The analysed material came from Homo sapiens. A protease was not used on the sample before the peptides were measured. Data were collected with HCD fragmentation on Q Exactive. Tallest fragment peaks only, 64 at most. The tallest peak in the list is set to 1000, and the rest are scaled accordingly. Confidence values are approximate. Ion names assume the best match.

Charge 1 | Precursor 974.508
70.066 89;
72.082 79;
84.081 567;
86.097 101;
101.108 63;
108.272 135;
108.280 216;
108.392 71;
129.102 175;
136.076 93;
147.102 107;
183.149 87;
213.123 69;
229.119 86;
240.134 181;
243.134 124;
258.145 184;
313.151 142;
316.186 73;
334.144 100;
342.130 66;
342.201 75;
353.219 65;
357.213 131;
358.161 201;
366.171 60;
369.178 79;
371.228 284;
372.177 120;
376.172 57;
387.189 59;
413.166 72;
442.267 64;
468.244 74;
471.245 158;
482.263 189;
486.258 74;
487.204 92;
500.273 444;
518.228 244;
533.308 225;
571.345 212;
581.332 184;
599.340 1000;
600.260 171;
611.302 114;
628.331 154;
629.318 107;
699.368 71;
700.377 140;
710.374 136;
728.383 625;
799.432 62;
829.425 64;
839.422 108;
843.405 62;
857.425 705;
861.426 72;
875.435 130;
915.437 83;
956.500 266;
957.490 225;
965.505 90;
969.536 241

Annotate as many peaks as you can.
y3 (376.172) | b2 (258.145) | b3 (371.228) | b4 (500.273) | b5 (599.340) | b6 (728.383) | b7 (857.425) | y2-18 (229.119) | y3-18 (358.161) | b4-18 (482.263) | b5-18 (581.332) | b6-18 (710.374) | b7-18 (839.422) | a1 (101.108) | a5 (571.345) | a7 (829.425) | p-18 (956.500) | internal EI (243.134) | internal IEV (342.201) | internal EIE (372.177) | internal EIEV (471.245) | internal EVEE (487.204) | V immonium (72.082) | K-17 immonium (84.081) | L/I immonium (86.097)

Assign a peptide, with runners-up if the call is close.
KEIEVEEV
Confidence in the match: high

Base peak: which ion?
You are looking at b5 at m/z 599.340, which corresponds to the first 5 residues (KEIEV), charge 1+.

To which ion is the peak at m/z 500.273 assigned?
For m/z 500.273, the assignment is b4: the first 4 residues (KEIE), charge 1+.

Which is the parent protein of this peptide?
Mitogen-activated protein kinase kinase kinase 7 (MAP3K7, O43318), residues 34 to 41.

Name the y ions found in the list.
y3.